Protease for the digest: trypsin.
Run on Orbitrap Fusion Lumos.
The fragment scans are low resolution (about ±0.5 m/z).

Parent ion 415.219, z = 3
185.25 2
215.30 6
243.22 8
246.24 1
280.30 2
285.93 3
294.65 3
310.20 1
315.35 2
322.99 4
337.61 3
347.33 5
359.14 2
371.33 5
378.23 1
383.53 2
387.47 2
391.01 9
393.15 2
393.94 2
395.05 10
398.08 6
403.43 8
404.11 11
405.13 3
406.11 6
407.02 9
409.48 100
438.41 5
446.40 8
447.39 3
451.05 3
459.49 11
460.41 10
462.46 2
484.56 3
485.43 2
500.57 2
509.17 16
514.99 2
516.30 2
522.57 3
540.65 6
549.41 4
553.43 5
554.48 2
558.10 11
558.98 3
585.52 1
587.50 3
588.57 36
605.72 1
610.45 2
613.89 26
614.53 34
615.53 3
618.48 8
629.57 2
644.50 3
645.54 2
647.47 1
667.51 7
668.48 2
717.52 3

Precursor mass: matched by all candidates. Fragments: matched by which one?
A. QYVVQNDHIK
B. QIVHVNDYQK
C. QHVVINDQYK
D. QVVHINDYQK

Option D, QVVHINDYQK. The counts of b and y ions that match are 4 for A, 8 for B, 8 for C and 10 for D.

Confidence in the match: 99%
Assignments: 391.01 y6++; 395.05 b7-H2O++; 404.11 b7++; 409.48 precursor-H2O+++; 438.41 y3; 446.40 b4-H2O; 459.49 y7++; 509.17 y8++; 553.43 y4; 554.48 y4 M+1; 667.51 y5; 668.48 y5 M+1